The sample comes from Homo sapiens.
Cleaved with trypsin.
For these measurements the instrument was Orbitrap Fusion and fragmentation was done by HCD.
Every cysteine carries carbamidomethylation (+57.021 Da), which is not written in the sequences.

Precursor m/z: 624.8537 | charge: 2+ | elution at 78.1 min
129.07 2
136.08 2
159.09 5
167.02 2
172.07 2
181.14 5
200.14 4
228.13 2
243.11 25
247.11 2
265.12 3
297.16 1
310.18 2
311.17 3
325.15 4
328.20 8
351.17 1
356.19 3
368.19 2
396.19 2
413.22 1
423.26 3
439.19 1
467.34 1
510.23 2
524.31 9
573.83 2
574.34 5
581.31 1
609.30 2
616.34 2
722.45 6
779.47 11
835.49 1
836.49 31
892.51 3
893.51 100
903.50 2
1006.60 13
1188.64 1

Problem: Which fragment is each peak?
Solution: 129.07 b(2); 172.07 int GN; 181.14 y(1); 200.14 int NL-CO; 228.13 int NL; 243.11 b(3); 310.18 y(2); 328.20 a(4); 356.19 b(4); 396.19 b(5)-NH3; 413.22 b(5); 423.26 y(3); 510.23 b(7)-NH3; 524.31 y(4); 609.30 b(8)-NH3; 616.34 precursor-NH3²⁺; 722.45 y(6); 779.47 y(7); 836.49 y(8); 893.51 y(9); 1006.60 y(10)

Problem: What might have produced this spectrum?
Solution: AGNLGGGVVTIER[Label:13C(6)]
Assignment confidence: 0.99

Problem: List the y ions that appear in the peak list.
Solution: y1, y2, y3, y4, y6, y7, y8, y9 and y10.

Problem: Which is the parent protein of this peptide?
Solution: Large ribosomal subunit protein eL22 (RPL22, P35268), residues 53 to 65.